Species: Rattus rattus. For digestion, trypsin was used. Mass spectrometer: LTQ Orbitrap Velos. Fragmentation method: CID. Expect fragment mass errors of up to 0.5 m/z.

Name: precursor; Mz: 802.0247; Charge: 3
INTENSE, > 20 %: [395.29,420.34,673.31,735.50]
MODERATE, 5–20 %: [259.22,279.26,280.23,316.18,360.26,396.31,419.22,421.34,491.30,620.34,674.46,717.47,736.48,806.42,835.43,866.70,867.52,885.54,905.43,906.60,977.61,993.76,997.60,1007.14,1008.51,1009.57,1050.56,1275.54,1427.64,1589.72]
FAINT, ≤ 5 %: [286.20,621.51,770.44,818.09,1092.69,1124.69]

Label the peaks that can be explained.
395.29 y3+; 673.31 y5+; 1008.51 y8+; 835.43 y14++; 420.34 b1+; 491.30 b2+; 620.34 b3+; 735.50 b4+; 806.42 b5+; 905.43 b6+; 866.70 b13++; 770.44 y6-H2O+; 717.47 b4-H2O+; 1050.56 b7-H2O+; 396.31 y3+ iso1; 421.34 b1+ iso1; 621.51 b3+ iso1; 674.46 y5+ iso1; 736.48 b4+ iso1; 906.60 b6+ iso1; 1009.57 y8+ iso1

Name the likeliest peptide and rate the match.
(itraq8)-DAEDAVYGRDGYDYDGYR
Confidence: firm